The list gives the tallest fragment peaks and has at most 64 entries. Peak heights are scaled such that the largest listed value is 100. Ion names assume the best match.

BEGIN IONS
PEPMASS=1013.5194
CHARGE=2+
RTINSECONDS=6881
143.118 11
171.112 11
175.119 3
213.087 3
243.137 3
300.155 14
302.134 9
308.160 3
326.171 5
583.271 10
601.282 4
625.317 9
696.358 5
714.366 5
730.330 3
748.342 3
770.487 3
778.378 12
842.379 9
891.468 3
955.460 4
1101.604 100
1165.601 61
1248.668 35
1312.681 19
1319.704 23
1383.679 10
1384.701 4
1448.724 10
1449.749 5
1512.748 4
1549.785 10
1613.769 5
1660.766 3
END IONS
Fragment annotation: 1101.604 [y10-CH4SO] | 1165.601 [y10] | 1248.668 [y11-CH4SO] | 1319.704 [y12-CH4SO] | 1312.681 [y11] | 300.155 [b3] | 778.378 [y7-CH4SO] | 143.118 [a2] | 171.112 [b2] | 302.134 [int(TEA)] | 842.379 [y7] | 625.317 [b6-H2O] | 714.366 [b7] | 696.358 [b7-H2O] | 1512.748 [y13] | 955.460 [y8] | 891.468 [y8-CH4SO] | 175.119 [y1]
Shortlist:
  GIELTEAFPIISYAQAM[+15.9949]R, probability 0.99
Mods: oxidation on M17; Calculated monoisotopic mass: 2025.0241 Da; Matched intensity: 80%; Bonds covered: 8 of 17; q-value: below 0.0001; From protein: Aspartate--tRNA(Asp/Asn) ligase (aspS1, Q8DSG3); Species: Streptococcus mutans; Precursor neutral mass: 2025.024 Da

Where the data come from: The biological source of the sample is Streptococcus mutans serotype C. Conditions of this sample: material: cytoplasmic membrane; medium: Terleckyj defined medium; genotype: sfp deletion. The proteins underwent trypsin digestion. Data were collected on Q Exactive HF.